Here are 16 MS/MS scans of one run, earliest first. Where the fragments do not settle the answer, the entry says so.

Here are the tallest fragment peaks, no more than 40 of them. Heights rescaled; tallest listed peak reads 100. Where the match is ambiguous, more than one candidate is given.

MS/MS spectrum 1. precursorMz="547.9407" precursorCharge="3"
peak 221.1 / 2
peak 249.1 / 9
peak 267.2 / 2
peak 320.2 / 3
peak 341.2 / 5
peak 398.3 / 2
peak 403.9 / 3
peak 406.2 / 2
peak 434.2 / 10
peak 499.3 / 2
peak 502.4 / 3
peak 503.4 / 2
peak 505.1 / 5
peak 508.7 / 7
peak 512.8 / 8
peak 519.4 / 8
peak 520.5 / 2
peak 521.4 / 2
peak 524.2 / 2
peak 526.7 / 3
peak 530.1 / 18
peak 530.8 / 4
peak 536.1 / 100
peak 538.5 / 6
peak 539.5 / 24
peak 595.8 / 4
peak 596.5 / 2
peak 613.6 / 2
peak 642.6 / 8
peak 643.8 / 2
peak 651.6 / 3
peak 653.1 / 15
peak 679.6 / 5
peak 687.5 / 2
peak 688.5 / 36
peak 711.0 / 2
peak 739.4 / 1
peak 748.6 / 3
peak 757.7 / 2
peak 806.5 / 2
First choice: EHANIGTIGH[+57.0215]VDHGK
Certainty: 35%
Close rivals: EHANIGTIGHVDH[+57.0215]GK [20%]; EHANIGTIGHVD[+57.0215]HGK [20%]; other [25%]
Same sequence; the site is what is uncertain.
Peak identities for the first candidate:
- b2-H2O+, 249.1
- b3-H2O+, 320.2
- y3+, 341.2
- y7++, 403.9
- b4-H2O+, 434.2
- y10++, 539.5
- y11++, 595.8
- b12++, 651.6
- y12++, 653.1
- y13++, 688.5

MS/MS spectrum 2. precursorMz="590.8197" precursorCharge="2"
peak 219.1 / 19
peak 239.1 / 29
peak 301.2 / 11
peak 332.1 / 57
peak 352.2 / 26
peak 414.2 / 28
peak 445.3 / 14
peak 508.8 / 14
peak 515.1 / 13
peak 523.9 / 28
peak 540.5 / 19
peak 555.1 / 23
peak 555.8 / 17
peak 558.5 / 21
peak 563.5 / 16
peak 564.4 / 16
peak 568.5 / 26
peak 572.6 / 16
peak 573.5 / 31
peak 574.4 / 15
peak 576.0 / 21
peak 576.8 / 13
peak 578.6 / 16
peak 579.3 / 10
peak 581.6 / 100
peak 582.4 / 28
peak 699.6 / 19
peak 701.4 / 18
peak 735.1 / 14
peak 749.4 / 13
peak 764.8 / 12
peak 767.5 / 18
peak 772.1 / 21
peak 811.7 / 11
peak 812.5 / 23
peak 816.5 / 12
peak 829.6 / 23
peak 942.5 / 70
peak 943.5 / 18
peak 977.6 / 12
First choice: no peptide assigned

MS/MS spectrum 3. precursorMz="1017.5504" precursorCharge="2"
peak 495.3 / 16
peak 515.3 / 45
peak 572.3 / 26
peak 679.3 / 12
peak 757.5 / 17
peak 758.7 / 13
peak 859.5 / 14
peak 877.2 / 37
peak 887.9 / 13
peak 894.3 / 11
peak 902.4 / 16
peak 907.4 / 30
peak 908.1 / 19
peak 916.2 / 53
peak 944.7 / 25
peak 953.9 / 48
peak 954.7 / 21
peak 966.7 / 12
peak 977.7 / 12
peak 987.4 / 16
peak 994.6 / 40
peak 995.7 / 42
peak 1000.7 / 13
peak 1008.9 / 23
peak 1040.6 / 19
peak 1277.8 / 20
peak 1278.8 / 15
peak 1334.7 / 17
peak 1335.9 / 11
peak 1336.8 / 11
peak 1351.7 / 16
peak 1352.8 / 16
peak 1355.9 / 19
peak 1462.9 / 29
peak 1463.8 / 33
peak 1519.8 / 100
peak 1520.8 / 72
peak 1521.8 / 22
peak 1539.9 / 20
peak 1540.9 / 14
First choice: APIGRPSPMSPWGK[+57.0215]PTLGK
Certainty: 75%
Close rivals: other [25%]
Peak identities:
- b5+, 495.3
- y5+, 515.3
- b7+, 679.3
- y7+, 757.5
- b16++, 859.5
- y16++, 877.2
- b17++, 916.2
- b18++, 944.7
- b10-NH3+, 977.7
- b10+, 994.6
- prec-H2O++, 1008.9
- y9+, 1040.6
- b12+, 1277.8
- b12+ M+1, 1278.8
- b13+, 1334.7
- b13+ M+1, 1335.9
- y12+, 1355.9
- b14+, 1519.8
- b14+ M+1, 1520.8
- y14+, 1539.9
- y14+ M+1, 1540.9

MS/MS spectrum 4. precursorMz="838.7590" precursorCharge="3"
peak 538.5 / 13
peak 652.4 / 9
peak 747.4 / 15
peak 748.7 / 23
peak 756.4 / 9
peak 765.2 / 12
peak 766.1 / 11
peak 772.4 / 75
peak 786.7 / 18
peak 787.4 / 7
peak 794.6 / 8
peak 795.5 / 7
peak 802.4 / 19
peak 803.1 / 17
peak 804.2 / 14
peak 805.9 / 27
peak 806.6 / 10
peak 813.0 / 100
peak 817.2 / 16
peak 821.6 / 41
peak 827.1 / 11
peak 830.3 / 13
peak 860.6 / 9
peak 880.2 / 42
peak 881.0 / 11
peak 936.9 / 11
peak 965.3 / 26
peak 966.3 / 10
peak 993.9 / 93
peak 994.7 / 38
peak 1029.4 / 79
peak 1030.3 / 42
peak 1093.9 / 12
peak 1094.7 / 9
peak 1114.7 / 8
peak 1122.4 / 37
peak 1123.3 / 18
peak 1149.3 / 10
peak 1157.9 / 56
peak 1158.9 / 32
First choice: VTAGEAGGITQH[+57.0215]IGAYQIENDGKK
Certainty: 25%
Close rivals: VTAGEAGGITQHIGAYQIENDGK[+57.0215]K [5%]; other [70%]
Same sequence; the site is what is uncertain.
Peak identities for the first candidate:
- y21+++, 748.7
- b9+, 756.4
- y22+++, 772.4
- y23+++, 805.9
- y15++, 880.2
- y16++, 936.9
- y17++, 965.3
- y18++, 993.9
- y19++, 1029.4
- y20++, 1093.9
- y9+, 1094.7
- y21++, 1122.4
- y22++, 1157.9

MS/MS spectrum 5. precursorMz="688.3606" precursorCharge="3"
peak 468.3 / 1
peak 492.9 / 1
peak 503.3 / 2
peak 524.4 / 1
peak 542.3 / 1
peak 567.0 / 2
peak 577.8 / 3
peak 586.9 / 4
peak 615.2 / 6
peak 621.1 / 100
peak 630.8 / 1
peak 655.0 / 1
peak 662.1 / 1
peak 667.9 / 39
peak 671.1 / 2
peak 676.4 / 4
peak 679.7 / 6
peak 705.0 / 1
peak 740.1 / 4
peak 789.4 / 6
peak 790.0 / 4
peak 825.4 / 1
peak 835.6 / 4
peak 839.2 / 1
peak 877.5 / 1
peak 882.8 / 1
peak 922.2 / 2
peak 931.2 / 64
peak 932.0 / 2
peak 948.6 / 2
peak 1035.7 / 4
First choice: TTPSVVAFKN[+0.9840]GETQVGEVAK
Certainty: 80%
Close rivals: TTPSVVAFKNGETQ[+0.9840]VGEVAK [10%]; other [10%]
Same sequence; the site is what is uncertain.
Peak identities for the first candidate:
- y18+++, 621.1
- y14++, 740.1
- y15++, 789.4
- y18-H2O++, 922.2
- y18++, 931.2

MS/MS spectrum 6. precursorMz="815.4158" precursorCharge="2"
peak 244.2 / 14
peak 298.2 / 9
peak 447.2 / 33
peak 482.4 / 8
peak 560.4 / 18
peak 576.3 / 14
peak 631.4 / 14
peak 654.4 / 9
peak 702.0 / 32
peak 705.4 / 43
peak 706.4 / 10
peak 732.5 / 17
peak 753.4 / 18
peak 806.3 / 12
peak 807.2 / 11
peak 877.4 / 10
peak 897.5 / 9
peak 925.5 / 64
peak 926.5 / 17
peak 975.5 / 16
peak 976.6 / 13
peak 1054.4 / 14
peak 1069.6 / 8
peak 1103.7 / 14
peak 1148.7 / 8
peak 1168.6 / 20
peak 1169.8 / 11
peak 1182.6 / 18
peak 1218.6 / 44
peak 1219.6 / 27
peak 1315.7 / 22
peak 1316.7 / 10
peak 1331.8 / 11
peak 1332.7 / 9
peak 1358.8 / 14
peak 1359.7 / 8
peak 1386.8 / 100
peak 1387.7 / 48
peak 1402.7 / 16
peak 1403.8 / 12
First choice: [+26.0157]-RGLETAVGDEGGFAPK
Certainty: 65%
Close rivals: other [35%]
Peak identities:
- y2+, 244.2
- y3-NH3+, 298.2
- b4+, 482.4
- y6+, 576.3
- b6+, 654.4
- y7+, 705.4
- y7+ M+1, 706.4
- b7+, 753.4
- prec-H2O++, 806.3
- y9+, 877.4
- a9+, 897.5
- b9+, 925.5
- b9+ M+1, 926.5
- b10+, 1054.4
- y12+, 1148.7
- b12+, 1168.6
- b12+ M+1, 1169.8
- b13+, 1315.7
- b13+ M+1, 1316.7
- b14+, 1386.8
- b14+ M+1, 1387.7

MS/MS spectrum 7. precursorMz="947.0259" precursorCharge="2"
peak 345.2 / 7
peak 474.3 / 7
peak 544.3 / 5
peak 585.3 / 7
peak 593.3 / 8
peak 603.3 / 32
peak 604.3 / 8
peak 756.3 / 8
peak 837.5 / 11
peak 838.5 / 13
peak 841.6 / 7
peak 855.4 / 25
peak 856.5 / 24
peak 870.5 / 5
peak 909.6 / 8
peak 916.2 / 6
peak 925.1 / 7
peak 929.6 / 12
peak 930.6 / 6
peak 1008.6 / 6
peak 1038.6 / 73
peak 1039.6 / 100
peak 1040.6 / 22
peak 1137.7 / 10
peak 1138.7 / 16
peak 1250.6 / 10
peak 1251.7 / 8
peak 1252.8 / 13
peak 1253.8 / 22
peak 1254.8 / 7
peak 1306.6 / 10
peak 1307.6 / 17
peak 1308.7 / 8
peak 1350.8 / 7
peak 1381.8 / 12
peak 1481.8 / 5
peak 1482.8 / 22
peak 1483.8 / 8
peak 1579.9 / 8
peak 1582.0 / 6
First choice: AGAIVTQDVPAGAVVAGTPAK
Certainty: 90%
Peak identities:
- y6+, 544.3
- b8+, 756.3
- b9-H2O+, 837.5
- b9-NH3+, 838.5
- b9+, 855.4
- y10+, 870.5
- y12+, 1038.6
- y13+, 1137.7
- b14+, 1250.6
- b14+ M+1, 1251.7
- y14+, 1252.8
- y16+, 1481.8

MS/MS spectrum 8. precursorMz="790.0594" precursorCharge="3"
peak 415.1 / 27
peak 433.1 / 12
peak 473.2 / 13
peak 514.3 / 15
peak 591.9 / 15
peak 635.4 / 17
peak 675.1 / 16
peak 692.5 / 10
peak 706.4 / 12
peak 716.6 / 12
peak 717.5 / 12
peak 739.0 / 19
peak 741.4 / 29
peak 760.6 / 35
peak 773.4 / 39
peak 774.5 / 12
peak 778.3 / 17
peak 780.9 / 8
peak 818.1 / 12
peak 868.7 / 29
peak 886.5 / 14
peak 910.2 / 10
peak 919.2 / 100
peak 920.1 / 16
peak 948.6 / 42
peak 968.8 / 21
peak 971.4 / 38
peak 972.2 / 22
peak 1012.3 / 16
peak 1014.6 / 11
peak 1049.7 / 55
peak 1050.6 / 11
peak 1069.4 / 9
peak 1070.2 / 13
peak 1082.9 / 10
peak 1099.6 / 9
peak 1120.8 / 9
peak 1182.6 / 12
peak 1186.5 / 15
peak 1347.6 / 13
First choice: [+26.0157]-FGDSVTTDHISPAGAIGKDTPAGK
Certainty: 90%
Peak identities:
- b4-H2O+, 415.1
- b4+, 433.1
- y5+, 473.2
- b5-H2O+, 514.3
- y13++, 591.9
- y14++, 635.4
- y21+++, 675.1
- b14++, 706.4
- y16++, 760.6
- y8+, 773.4
- y8+ M+1, 774.5
- y17++ or b17-H2O++, 818.1
- y18++, 868.7
- y9+, 886.5
- y19++, 919.2
- b19++, 948.6
- y20++, 968.8
- y21++, 1012.3
- y11+, 1014.6
- y22++, 1069.4
- b22++, 1082.9
- b10+, 1099.6
- y13+, 1182.6
- b11+, 1186.5

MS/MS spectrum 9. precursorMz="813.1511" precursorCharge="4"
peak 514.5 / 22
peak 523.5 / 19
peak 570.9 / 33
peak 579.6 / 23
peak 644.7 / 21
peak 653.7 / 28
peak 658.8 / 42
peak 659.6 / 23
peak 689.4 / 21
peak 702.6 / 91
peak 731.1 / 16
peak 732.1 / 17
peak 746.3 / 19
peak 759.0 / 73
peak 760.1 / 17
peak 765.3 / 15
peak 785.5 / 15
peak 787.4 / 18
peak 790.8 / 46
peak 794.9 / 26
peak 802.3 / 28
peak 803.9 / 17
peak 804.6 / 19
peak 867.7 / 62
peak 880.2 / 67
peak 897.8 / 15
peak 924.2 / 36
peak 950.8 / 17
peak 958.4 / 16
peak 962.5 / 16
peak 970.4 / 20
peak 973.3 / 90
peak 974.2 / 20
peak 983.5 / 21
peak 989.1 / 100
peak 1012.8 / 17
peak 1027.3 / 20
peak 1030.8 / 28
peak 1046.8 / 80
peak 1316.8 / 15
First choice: [+57.0215]-NNGGGHLNHSLFWELLSPNSEEKGTVVEK
Certainty: 15%
Close rivals: NNGGGH[+57.0215]LNHSLFWELLSPNSEEKGTVVEK [10%]; NNGGGHLNH[+57.0215]SLFWELLSPNSEEKGTVVEK [10%]; other [65%]
Same sequence; the site is what is uncertain.
Peak identities for the first candidate:
- b10++, 523.5
- b12++, 653.7
- y12++, 658.8
- b7-H2O+, 689.4
- y13++, 702.6
- b13++, 746.3
- y14++, 759.0
- b15++, 867.7
- y16++, 880.2
- b16++, 924.2
- b9+, 958.4
- y17++, 973.3
- y27+++, 989.1
- y18++, 1046.8
- y12+, 1316.8

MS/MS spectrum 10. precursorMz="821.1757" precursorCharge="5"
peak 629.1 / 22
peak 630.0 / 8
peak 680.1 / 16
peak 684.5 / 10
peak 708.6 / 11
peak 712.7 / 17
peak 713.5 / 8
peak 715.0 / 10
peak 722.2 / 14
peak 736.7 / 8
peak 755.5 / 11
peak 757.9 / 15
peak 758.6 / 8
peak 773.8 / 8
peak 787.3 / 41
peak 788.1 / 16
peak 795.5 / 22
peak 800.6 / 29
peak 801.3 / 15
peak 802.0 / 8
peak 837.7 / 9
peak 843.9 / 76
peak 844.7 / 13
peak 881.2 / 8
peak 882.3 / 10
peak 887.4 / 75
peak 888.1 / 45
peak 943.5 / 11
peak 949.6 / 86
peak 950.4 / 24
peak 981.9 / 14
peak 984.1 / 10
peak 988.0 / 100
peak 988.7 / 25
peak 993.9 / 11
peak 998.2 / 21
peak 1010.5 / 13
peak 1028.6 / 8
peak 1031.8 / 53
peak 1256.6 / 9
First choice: IGETHEGASQMDWMEQEQDRGITITSAATTAAWEGHR via the M+1 peak
Certainty: 85%
Close rivals: other [15%]
Peak identities:
- b12++, 629.1
- y13++, 680.1
- y5+, 684.5
- y20+++, 715.0
- b13++, 722.2
- y14++, 736.7
- y6+, 755.5
- y21+++, 757.9
- b8+, 795.5
- y24+++, 887.4
- y26+++, 988.0
- b10+, 1010.5
- y9+, 1028.6
- b12+, 1256.6

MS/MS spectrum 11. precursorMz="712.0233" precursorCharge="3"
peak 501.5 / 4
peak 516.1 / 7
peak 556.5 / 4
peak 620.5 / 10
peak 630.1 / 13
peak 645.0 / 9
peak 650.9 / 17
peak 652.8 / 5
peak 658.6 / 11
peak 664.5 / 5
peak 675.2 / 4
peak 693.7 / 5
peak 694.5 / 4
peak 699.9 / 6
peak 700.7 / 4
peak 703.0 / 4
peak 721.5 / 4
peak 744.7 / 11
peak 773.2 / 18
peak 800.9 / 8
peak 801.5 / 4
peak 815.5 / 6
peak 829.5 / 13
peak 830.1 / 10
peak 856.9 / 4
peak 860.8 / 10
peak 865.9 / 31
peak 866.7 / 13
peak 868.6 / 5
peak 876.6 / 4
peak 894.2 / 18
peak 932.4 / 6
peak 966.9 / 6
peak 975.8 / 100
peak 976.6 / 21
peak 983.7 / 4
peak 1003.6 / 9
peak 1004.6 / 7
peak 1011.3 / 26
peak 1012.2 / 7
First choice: LAYEIND[+57.0215]FKDGFYNIVR
Certainty: 25%
Close rivals: LAYE[+57.0215]INDFKDGFYNIVR [20%]; LAYEINDFK[+57.0215]DGFYNIVR [20%]; other [35%]
Same sequence; the site is what is uncertain.
Peak identities for the first candidate:
- y4+, 501.5
- y9++, 556.5
- y10++, 630.1
- y15+++, 650.9
- y5+, 664.5
- y12++, 773.2
- y13++, 829.5
- y7+, 868.6
- b7+, 876.6
- y14++, 894.2
- y15++, 975.8
- y8+, 983.7
- y16++, 1011.3

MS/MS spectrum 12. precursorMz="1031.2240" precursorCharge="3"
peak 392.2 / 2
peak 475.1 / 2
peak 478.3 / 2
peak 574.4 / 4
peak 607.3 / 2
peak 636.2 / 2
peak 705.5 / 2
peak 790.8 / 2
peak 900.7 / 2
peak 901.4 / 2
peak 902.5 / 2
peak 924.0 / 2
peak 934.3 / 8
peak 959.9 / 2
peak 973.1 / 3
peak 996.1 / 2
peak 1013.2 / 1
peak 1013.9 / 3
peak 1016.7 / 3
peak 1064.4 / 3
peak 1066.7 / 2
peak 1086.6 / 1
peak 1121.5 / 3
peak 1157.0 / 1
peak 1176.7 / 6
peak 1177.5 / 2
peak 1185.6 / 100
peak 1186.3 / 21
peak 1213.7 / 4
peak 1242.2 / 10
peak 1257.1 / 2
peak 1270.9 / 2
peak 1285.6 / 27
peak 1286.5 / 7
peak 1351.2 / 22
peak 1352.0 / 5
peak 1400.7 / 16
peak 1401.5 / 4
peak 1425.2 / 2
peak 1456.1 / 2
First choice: YEVMSIPTLIVFK[+57.0215]DGQPVDKVVGFQPK
Certainty: 15%
Close rivals: YEVMSIPTLIVFKD[+57.0215]GQPVDKVVGFQPK [5%]; YEVMSIPTLIVFKDGQPVD[+57.0215]KVVGFQPK [5%]; other [75%]
Same sequence; the site is what is uncertain.
Peak identities for the first candidate:
- b10++, 574.4
- y11++, 607.3
- y25+++, 934.3
- y17++, 973.1
- b9-H2O+, 1016.7
- y21++, 1185.6
- y11+, 1213.7
- y22++, 1242.2
- y23++, 1285.6
- y25++, 1400.7

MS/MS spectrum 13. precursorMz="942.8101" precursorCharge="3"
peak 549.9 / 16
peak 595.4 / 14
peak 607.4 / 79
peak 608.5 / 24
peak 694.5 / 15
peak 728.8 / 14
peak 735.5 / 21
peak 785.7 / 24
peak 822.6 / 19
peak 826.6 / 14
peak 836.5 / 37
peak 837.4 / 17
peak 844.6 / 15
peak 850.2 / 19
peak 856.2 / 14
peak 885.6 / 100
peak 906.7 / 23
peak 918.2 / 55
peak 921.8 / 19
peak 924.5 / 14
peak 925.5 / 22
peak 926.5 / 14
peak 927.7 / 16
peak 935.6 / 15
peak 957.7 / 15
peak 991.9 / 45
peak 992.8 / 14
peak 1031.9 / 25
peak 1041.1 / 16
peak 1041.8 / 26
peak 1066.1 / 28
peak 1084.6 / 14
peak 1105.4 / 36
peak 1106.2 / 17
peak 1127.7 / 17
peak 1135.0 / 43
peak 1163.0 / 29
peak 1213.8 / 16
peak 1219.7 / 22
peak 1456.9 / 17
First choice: none found

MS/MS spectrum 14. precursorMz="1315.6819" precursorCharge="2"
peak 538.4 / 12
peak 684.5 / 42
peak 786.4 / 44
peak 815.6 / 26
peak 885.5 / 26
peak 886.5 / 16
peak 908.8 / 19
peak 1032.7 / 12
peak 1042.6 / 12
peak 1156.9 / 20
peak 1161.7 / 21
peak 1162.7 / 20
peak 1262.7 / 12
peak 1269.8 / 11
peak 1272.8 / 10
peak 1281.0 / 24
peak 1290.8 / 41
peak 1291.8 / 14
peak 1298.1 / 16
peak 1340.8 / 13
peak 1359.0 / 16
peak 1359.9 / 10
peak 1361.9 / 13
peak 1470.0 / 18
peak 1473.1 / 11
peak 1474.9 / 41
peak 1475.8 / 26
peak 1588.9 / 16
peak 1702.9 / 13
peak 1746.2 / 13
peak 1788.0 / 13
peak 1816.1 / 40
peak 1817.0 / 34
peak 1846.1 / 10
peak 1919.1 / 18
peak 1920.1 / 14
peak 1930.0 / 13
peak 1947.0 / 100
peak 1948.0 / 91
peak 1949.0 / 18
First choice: [+57.0215]-SGRDALEVFEEAINNIMPVLEVK
Certainty: 40%
Close rivals: SGRDALE[+57.0215]VFEEAINNIMPVLEVK [10%]; SGRD[+57.0215]ALEVFEEAINNIMPVLEVK [10%]; other [40%]
Same sequence; the site is what is uncertain.
Peak identities for the first candidate:
- y6+, 684.5
- b7+, 786.4
- y7+, 815.6
- b8+, 885.5
- b8+ M+1, 886.5
- b16++, 908.8
- b9+, 1032.7
- y9+, 1042.6
- y10+, 1156.9
- b10+, 1161.7
- a11+, 1262.7
- y11+, 1269.8
- b11-H2O+, 1272.8
- b11+, 1290.8
- b11+ M+1, 1291.8
- y12+, 1340.8
- b12+, 1361.9
- y13+, 1470.0
- b13+, 1474.9
- b13+ M+1, 1475.8
- b14+, 1588.9
- b15+, 1702.9
- y15+, 1746.2
- a16+, 1788.0
- b16+, 1816.1
- b16+ M+1, 1817.0
- a17+, 1919.1
- b17-NH3+, 1930.0
- b17+, 1947.0
- b17+ M+1, 1948.0

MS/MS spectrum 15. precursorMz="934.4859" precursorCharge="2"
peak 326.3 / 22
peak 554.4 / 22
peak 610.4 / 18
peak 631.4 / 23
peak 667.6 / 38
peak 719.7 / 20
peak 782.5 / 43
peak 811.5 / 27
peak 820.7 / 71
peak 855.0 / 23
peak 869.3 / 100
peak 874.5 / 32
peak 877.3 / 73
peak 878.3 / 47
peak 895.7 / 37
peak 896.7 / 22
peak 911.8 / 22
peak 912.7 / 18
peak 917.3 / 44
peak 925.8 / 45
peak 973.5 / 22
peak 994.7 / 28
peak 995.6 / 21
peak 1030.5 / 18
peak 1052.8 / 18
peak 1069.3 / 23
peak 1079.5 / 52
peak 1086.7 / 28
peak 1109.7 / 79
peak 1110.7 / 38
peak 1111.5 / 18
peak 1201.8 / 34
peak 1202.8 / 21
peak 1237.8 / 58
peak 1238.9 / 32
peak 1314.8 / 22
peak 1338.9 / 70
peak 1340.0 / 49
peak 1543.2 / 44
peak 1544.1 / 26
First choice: DISDVTKDVIDILDH[+57.0215]L
Certainty: 75%
Close rivals: other [25%]
Peak identities:
- y2+, 326.3
- y4+, 554.4
- b6+, 631.4
- y5+, 667.6
- y12++, 719.7
- y6+, 782.5
- y14-H2O++, 811.5
- y14++, 820.7
- b15++, 869.3
- b8+, 874.5
- y15++, 877.3
- y7+, 895.7
- y7+ M+1, 896.7
- prec-H2O++, 925.8
- b9+, 973.5
- y8+, 994.7
- y8+ M+1, 995.6
- b10+, 1086.7
- y9+, 1109.7
- y9+ M+1, 1110.7
- b11+, 1201.8
- b11+ M+1, 1202.8
- y10+, 1237.8
- y10+ M+1, 1238.9
- b12+, 1314.8
- y11+, 1338.9
- y11+ M+1, 1340.0

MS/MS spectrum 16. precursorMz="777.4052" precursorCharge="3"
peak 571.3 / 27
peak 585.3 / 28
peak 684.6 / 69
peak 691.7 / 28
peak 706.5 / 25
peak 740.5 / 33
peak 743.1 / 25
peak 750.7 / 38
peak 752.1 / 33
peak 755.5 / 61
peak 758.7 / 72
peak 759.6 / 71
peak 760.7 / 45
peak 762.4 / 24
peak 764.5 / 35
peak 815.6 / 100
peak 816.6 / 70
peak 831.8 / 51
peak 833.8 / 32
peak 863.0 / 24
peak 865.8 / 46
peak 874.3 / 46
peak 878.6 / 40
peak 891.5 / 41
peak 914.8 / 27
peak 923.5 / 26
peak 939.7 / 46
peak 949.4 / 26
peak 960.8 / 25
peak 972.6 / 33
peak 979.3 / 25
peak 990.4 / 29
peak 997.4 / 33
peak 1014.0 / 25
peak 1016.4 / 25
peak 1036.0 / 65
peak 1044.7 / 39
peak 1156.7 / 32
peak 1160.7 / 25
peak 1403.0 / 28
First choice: [+57.0215]-DALEVFEEAINNIMPVLEVK
Certainty: 35%
Close rivals: other [65%]
Peak identities:
- b5+, 585.3
- y6+, 684.6
- b13++, 758.7
- y7+, 815.6
- b8+, 990.4
- y10+, 1156.7
- b12+, 1403.0

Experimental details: The analysed material came from Staphylococcus aureus subsp. aureus str. Newman. Experimental condition: strain: Newman; material: cells; medium: chemically defined medium without methionine; treatment: methionine addition after methionine deprivation; dose: 10 mM methionine; time: 240 min after methionine addition; method: Orbitrap Elite, label-free. Proteolysis: trypsin. The fragments were produced by CID. Fragment tolerance: 0.5 m/z.